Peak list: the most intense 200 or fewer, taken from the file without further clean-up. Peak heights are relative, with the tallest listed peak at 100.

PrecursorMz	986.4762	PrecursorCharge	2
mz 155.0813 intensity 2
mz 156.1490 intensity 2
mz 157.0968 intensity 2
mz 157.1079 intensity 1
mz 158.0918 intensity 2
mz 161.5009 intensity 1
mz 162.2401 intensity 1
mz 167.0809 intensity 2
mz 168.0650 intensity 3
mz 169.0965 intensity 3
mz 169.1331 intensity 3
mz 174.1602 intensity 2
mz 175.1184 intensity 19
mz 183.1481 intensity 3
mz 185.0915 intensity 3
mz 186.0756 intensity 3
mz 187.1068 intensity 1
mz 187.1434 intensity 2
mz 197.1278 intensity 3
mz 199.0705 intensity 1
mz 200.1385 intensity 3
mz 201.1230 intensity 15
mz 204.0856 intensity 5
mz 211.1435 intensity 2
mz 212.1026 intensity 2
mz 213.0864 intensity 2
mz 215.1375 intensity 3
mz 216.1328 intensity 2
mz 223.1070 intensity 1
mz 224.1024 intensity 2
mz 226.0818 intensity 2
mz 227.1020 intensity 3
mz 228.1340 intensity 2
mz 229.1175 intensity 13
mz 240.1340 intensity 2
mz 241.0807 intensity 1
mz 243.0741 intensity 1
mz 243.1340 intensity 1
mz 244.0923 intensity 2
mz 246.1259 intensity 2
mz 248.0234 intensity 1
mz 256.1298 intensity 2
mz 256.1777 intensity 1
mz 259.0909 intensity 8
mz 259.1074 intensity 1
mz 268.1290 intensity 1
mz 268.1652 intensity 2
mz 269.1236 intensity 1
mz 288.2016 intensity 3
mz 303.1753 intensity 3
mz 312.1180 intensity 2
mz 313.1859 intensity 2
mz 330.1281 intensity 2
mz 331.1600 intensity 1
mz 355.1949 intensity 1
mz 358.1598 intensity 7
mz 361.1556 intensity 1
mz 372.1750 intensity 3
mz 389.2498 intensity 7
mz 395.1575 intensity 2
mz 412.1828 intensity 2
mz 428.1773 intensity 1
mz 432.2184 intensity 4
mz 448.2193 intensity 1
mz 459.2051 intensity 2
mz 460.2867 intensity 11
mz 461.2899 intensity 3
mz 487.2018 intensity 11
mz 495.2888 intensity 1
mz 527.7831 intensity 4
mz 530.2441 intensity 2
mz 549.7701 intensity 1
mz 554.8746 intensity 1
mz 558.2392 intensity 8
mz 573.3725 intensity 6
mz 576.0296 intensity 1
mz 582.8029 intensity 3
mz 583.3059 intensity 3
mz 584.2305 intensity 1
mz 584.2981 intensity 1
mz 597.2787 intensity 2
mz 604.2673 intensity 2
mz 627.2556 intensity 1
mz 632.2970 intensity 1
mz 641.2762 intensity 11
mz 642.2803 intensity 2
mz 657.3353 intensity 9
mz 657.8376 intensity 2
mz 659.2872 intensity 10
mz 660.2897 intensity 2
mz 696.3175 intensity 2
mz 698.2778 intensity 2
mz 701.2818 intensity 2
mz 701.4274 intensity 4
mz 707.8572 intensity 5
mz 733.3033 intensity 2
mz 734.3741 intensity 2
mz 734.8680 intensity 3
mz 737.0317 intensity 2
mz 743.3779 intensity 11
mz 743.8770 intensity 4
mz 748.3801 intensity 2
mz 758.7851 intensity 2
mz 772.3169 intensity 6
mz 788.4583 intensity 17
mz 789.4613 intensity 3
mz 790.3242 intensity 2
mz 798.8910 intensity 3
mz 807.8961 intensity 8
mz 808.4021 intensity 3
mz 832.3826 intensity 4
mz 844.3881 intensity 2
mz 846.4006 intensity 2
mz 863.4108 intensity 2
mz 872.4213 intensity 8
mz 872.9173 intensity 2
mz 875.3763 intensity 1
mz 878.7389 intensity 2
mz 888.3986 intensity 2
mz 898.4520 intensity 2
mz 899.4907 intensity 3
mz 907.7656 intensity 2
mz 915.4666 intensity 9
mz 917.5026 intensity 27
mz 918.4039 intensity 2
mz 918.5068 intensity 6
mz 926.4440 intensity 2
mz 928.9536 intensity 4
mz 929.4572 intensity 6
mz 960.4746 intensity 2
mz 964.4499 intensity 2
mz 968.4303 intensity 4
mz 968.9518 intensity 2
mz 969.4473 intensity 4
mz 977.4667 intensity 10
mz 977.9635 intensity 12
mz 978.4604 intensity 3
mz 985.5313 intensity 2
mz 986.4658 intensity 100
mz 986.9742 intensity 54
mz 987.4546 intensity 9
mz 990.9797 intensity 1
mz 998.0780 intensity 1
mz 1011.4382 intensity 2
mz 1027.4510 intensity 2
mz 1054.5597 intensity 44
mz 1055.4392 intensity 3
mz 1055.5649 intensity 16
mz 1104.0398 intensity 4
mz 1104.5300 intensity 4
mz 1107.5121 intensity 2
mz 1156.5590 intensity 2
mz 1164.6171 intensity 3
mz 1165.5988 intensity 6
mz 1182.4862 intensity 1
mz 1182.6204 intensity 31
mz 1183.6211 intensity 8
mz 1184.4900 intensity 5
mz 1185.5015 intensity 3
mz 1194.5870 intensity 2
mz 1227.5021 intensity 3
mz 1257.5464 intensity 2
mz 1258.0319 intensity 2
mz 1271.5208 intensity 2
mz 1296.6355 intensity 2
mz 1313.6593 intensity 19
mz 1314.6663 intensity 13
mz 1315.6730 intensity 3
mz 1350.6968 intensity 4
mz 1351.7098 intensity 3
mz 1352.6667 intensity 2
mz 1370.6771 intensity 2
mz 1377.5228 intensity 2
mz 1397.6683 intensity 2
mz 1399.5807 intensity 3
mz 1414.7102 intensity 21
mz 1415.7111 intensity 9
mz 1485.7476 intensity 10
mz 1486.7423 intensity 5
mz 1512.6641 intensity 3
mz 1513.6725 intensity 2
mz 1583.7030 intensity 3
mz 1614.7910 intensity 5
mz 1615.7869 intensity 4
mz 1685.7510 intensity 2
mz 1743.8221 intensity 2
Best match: DLEEATMQHESQIATLR
Probability correct: 99%
Other possibilities: n/a
PTMs: none; Molecular formula: C81H134N24O31S; Theoretical neutral mass: 1970.9368 Da; Error: +0.6 ppm; Share of listed intensity explained: 61%; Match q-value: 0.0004; Residues whose order the peaks leave open: none
Interpreted peaks: 175.1184 = y1; 288.2016 = y2; 389.2498 = y3; 460.2867 = y4; 573.3725 = y5; 701.4274 = y6; 788.4583 = y7; 917.5026 = y8; 1054.5597 = y9; 527.7831 = y9²⁺; 1182.6204 = y10; 1313.6593 = y11; 657.3353 = y11²⁺; 1414.7102 = y12; 707.8572 = y12²⁺; 1485.7476 = y13; 743.3779 = y13²⁺; 1614.7910 = y14; 807.8961 = y14²⁺; 1743.8221 = y15; 872.4213 = y15²⁺; 928.9536 = y16²⁺; 229.1175 = b2; 358.1598 = b3; 487.2018 = b4; 558.2392 = b5; 659.2872 = b6; 790.3242 = b7; 1055.4392 = b9; 1184.4900 = b10; 1271.5208 = b11; 1399.5807 = b12; 1512.6641 = b13; 1583.7030 = b14; 157.1079 = y1-H2O; 158.0918 = y1-NH3; 899.4907 = y8-H2O; 1164.6171 = y10-H2O; 1165.5988 = y10-NH3; 582.8029 = y10-H2O²⁺; 1296.6355 = y11-NH3; 1397.6683 = y12-NH3; 734.3741 = y13-H2O²⁺; 734.8680 = y13-NH3²⁺; 798.8910 = y14-H2O²⁺; 863.4108 = y15-H2O²⁺; 641.2762 = b6-H2O; 772.3169 = b7-H2O; 584.2305 = b10-NH3²⁺; 627.2556 = b11-H2O²⁺; 201.1230 = a2; 459.2051 = a4; 530.2441 = a5; 1027.4510 = a9; 977.4667 = parent-H2O²⁺; 187.1434 = internal-TL-CO; 197.1278 = internal-TL-H2O; 215.1375 = internal-TL; 241.0807 = internal-EE-H2O; 243.1340 = internal-LE; 259.0909 = internal-EE; 312.1180 = internal-EEA-H2O; 313.1859 = internal-QIA; 330.1281 = internal-EEA; 361.1556 = internal-TMQ; 372.1750 = internal-LEE; 461.2899 = y4+i; 583.3059 = y10-H2O²⁺+i; 642.2803 = b6-H2O+i; 657.8376 = y11²⁺+i; 660.2897 = b6+i; 743.8770 = y13²⁺+i; 789.4613 = y7+i; 808.4021 = y14²⁺+i; 872.9173 = y15²⁺+i; 918.5068 = y8+i; 929.4572 = y16²⁺+i; 977.9635 = parent-H2O²⁺+i; 978.4604 = parent-H2O²⁺+2i; 1055.5649 = y9+i; 1183.6211 = y10+i; 1185.5015 = b10+i; 1314.6663 = y11+i; 1315.6730 = y11+2i; 1415.7111 = y12+i; 1486.7423 = y13+i; 1513.6725 = b13+i; 1615.7869 = y14+i

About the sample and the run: Organisms in this study: Homo sapiens and Doryteuthis pealeii. Digestion was done with trypsin. The measurements used Orbitrap Exploris 480 as the mass spectrometer and HCD for fragmentation.